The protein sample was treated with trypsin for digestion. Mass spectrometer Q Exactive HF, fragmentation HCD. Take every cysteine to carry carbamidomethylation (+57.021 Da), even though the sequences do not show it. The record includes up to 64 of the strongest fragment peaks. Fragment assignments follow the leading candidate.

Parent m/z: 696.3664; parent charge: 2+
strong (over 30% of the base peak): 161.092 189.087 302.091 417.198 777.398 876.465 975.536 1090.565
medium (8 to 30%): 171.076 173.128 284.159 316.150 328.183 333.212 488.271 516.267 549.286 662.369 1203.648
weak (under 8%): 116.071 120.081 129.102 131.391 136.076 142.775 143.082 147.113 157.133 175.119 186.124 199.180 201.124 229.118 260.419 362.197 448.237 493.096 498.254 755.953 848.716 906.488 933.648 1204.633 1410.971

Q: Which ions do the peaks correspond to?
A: 129.102 is y1-H2O, 147.113 is y1, 161.092 is a2, 171.076 is b2-H2O, 173.128 is SL-CO internal, 189.087 is b2, 201.124 is SL internal, 229.118 is LD internal, 284.159 is b3-H2O, 316.150 is SLD internal, 333.212 is y3, 417.198 is b4, 448.237 is y4, 488.271 is y9^2, 498.254 is b5-H2O, 516.267 is b5, 549.286 is y5, 662.369 is y6, 777.398 is y7, 876.465 is y8, 975.536 is y9, 1090.565 is y10, 1203.648 is y11

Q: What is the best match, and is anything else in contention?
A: TSLDVVDITDSVK, firm

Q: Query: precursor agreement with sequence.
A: A theoretical m/z of 696.3668 puts the error at -0.6 ppm.

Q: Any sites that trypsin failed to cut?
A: Missed sites: 0.

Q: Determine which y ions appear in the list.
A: y1, y3, y4, y5, y6, y7, y8, y9, y10 and y11.